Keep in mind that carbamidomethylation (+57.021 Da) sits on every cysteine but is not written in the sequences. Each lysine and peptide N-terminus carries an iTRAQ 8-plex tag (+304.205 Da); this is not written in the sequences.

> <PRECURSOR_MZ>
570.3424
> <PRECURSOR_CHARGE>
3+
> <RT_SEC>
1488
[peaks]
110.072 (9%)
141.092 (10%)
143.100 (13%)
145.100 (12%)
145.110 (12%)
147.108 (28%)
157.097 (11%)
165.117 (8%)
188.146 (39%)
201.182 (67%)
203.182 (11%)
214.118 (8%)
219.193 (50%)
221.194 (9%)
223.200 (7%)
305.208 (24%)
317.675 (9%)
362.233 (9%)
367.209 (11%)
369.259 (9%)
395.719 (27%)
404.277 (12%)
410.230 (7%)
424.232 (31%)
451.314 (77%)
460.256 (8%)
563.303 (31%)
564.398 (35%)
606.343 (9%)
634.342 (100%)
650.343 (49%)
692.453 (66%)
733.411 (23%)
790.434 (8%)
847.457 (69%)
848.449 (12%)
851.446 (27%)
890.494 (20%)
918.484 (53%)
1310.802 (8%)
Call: GGSGAVGGAVGALK [0.99]
Elemental formula: C60[13C]14H129N21[15N]2O22
Precursor error: -2.3 ppm
Intensity explained: 53%
Cleavages seen: 10 of 13
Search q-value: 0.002
Observed mass: 1708.005 Da
Interpreted peaks: y1 451.314, y2 564.398, y4 692.453, b1 362.233, b4 563.303, b5 634.342, b6 733.411, b7 790.434, b8 847.457, b9 918.484, a5 606.343, a9 890.494, internal VG 157.097, internal VGG 214.118, cleaved tag 305.208

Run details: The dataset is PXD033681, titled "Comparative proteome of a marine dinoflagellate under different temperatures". The material is from Prorocentrum donghaiense. Sample details: material: cells; medium: K medium in filtered seawater (30 psu); itraq mix: 19, 22, 25 and 28 °C, two biological replicates each. Enzyme used for proteolysis: trypsin. Setup: Q Exactive, HCD.